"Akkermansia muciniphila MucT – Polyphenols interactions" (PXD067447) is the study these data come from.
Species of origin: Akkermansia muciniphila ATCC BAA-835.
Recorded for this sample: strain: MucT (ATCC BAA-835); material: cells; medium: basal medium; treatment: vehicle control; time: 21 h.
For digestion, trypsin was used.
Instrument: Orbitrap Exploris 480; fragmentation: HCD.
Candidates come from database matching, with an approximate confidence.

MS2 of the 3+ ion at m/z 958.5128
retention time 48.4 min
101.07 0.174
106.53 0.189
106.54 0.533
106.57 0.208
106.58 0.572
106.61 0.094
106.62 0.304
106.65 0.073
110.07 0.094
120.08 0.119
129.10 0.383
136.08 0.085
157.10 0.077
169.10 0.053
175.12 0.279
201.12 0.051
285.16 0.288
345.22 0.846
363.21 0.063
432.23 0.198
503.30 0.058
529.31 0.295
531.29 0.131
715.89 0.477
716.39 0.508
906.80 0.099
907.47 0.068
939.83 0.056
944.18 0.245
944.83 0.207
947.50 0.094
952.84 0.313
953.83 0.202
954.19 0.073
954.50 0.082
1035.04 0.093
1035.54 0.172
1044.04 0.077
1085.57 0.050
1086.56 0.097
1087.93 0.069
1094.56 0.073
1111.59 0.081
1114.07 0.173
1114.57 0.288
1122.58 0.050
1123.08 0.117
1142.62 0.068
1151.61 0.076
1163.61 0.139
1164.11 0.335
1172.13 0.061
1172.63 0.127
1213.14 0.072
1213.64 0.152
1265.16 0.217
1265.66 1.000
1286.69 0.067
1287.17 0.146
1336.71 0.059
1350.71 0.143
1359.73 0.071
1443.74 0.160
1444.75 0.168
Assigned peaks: 175.12 (y1); 345.22 (y3); 529.31 (y10^2); 715.89 (y13^2); 1122.58 (y21^2); 1172.13 (y22^2); 157.10 (b2); 285.16 (b3); 432.23 (b4); 531.29 (b5); 1443.74 (b14); 1265.16 (b24^2); 1035.04 (y19-NH3^2); 1114.07 (y21-NH3^2); 1163.61 (y22-NH3^2); 1213.14 (y23-NH3^2); 1350.71 (y25-NH3^2); 129.10 (a2); 503.30 (a5); 952.84 (prec-NH3^3); 101.07 (imm. Q); 120.08 (imm. F); 716.39 (y13^2 13C); 1114.57 (y21-NH3^2 13C); 1123.08 (y21^2 13C); 1164.11 (y22-NH3^2 13C); 1172.63 (y22^2 13C); 1213.64 (y23-NH3^2 13C); 1444.75 (b14 13C)
Candidates:
1) GVQFVVGTPGRVMDLMESGALRLDGLR	90%
Mods: none; Molecular formula: C124H209N37O37S2; Theoretical neutral mass: 2872.5052 Da; Mass error: +4.0 ppm; Bond coverage: 9 of 26; Protein match: RNA helicase (Amuc_0452, B2UNH8); Location: 124-150; Species: Akkermansia muciniphila; Precursor neutral mass: 2872.517 Da; Order not fixed by the main ion series: G1-V2, G7-D14, L15-E17, S18-D24, G25-L26